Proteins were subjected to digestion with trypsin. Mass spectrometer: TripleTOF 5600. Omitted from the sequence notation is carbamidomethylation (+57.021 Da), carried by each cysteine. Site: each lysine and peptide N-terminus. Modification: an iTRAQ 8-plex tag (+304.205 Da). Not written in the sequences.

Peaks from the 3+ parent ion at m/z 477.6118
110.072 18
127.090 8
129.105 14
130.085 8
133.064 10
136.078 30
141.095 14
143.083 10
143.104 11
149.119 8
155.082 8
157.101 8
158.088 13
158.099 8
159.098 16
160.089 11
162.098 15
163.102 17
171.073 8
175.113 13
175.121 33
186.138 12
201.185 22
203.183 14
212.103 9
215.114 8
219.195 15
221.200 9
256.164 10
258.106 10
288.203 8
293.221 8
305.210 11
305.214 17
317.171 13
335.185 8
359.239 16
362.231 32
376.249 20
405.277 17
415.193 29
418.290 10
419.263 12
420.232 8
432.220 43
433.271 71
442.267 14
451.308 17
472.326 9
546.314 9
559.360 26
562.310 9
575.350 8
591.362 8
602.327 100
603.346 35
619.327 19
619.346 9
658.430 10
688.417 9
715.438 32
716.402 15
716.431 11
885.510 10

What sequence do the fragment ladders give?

The precursor ion at m/z 477.6118 carries charge 3+, so its neutral mass is 1429.814 Da.

y-ion series, C-terminus onward, starting at 19.018 (water plus a proton):
y1 175.121: +156.103 = R
y2 288.203: +113.082 = L/I
y3 359.239: +71.036 = A
y4 472.326: +113.087 = L/I
y5 559.360: +87.034 = S
y6 658.430: +99.070 = V
y7 715.438: +57.008 = G
From the last y ion to the intact peptide (MH+): 715.38 = a gap of unknown composition

b series, read from the N-terminus, starting from a proton (1.007):
b1 376.249: +375.242 = A with the terminal +304.21
b ion 562.310: +186.061 = possibly W, or A + D, or E + G (order not shown)
b ion 619.327: +57.017 = G

Between the cleavages of b 619.327 and y 715.438, by the precursor mass: 97.06 = P

Putting the steps together: A[186.061 Da]GPGVSLALR. This is not a full sequence. L is written for L/I.

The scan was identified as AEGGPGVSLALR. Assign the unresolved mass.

EG accounts for the 186.061 gap (calc. 186.064).
Its calculated mass is 1429.820 Da, and the precursor gives 1429.814.

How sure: near certain
Matched peaks: y1 (175.12) | y7 (715.44) | y5 (559.36) | b1 (376.25) | b4 (619.33) | intact tag (305.21) | y3 (359.24) | b5 (716.40) | y6 (658.43) | b3 (562.31) | y4 (472.33) | y2 (288.20)